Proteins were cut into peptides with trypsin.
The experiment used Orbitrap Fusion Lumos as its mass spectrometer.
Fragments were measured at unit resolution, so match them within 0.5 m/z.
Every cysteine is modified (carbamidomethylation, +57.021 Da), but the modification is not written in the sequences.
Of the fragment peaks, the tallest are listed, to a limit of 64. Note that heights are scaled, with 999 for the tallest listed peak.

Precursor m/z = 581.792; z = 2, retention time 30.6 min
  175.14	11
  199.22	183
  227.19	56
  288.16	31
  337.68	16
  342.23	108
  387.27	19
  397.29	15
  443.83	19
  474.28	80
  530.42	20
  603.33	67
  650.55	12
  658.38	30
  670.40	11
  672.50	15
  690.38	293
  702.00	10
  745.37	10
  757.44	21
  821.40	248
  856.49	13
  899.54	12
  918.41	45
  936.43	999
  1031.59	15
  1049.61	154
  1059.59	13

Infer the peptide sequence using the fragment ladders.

Precursor m/z 581.792, charge 2+, neutral mass 1161.569 Da.

The y-ion series, read from the C-terminus, with a start of 19.018 (water plus a proton):
y1 175.14: +156.12 = R
y2 288.16: +113.02 = L/I
y? 474.28: +186.12 = a gap that could be W, or A + D, or E + G, or S + V
y? 603.33: +129.05 = E
y? 690.38: +87.05 = S
y? 821.40: +131.02 = M
y? 936.43: +115.03 = D
y? 1049.61: +113.18 = L/I
How far from the last y ion to MH+? 112.97 = L/I

Take a proton (1.007) as the start and read the b series from the N-terminus:
b2 227.19: +226.18 = a gap that could be E + P, or L/I + L/I
b3 342.23: +115.04 = D

Together the steps give LLDMSE<186.12>LR, with each open stretch written as its mass. L stands for leucine or isoleucine, which have the same mass.

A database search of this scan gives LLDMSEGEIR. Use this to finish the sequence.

The gap of 186.12 is GE, calculated 186.064.
Whole peptide: calculated 1161.570 Da, measured 1161.569.

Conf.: very strong, 99%
Peak identities: 175.14 y1, 199.22 a2, 227.19 b2, 288.16 y2, 342.23 b3, 474.28 y4, 603.33 y5, 690.38 y6, 821.40 y7, 918.41 y8-H2O, 936.43 y8, 1049.61 y9